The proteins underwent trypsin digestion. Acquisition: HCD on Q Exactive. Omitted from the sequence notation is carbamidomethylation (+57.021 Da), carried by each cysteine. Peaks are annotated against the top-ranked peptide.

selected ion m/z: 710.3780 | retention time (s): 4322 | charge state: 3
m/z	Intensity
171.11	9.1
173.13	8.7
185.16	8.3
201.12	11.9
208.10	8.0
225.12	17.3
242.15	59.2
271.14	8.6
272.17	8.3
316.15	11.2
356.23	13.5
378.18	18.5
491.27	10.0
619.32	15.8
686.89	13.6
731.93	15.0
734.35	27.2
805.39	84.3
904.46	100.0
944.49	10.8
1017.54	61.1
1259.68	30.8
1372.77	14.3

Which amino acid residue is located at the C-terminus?
K = lysine.

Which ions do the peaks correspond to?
[(378.18, "y3 +CAK"), (491.27, "y4 +L"), (619.32, "y5 +Q"), (734.35, "y6 +D"), (805.39, "y7 +A"), (904.46, "y8 +V"), (1017.54, "y9 +I"), (1259.68, "y10 +K[+114.0429]"), (1372.77, "y11 +L"), (686.89, "y11(2+)"), (944.49, "y16(2+)"), (242.15, "b2 +LQ"), (201.12, "y2-NH3"), (225.12, "b2-NH3"), (171.11, "internal VA"), (316.15, "internal SEV"), (356.23, "internal LK[+114.0429]")]

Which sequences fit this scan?
LQSEVAELK[+114.0429]IVADQLCAK (99%)

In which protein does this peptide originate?
IST1 homolog (Ist1, Q9CX00), residues 110 to 127.